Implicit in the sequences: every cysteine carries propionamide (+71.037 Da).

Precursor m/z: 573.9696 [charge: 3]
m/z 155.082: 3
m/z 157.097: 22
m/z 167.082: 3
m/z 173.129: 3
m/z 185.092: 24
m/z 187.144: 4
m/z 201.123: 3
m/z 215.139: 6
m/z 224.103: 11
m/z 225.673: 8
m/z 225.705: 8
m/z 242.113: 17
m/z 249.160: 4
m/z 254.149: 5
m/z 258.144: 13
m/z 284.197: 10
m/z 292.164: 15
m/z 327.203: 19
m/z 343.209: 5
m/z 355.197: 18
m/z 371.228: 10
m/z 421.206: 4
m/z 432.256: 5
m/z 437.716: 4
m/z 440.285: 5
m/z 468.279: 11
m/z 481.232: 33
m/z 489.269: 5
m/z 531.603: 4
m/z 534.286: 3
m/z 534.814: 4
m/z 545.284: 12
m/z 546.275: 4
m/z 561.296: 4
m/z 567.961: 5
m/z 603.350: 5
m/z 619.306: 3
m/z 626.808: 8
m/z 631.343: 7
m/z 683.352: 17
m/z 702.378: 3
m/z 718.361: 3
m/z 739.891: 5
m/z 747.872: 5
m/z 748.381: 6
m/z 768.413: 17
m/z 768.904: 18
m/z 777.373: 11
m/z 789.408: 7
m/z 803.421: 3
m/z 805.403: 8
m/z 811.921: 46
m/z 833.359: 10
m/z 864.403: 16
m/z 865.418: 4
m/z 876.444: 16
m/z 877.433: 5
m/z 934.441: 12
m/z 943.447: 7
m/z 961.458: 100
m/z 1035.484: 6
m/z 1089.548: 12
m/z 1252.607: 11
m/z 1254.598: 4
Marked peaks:
961.458	y(8)+
811.921	y(14)++
481.232	y(8)++
185.092	b(2)+
157.097	a(2)+
327.203	a(4)+
355.197	b(4)+
683.352	y(11)++
768.413	y(13)++
242.113	b(3)+
864.403	y(7)+
292.164	internal-YK
258.144	internal-SGI
545.284	y(9)++
1089.548	y(9)+
468.279	b(5)+
1252.607	y(10)+
224.103	b(3)-H2O+
777.373	y(6)+
371.228	internal-SGIL
284.197	internal-GIL
626.808	y(10)++
631.343	b(6)+
943.447	y(8)-H2O+
739.891	y(12)++
432.256	y(3)+
567.961	prec-H2O+++
440.285	a(5)+
603.350	a(6)+
561.296	y(4)+
167.082	b(2)-H2O+
Candidate peptides:
1. PSGILYKPSSEEERK (99%)
PTMs: none
Monoisotopic mass: 1718.8839 Da
Precursor mass error: +1.8 ppm
Explained intensity: 72%
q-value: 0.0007
Measured neutral mass: 1718.887 Da
Peptide ends: one end was not made by the enzyme
Residues the ladder does not order: S10-E11, E13-K15

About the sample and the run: For digestion, trypsin was used. Instrument: Orbitrap Exploris 240, HCD.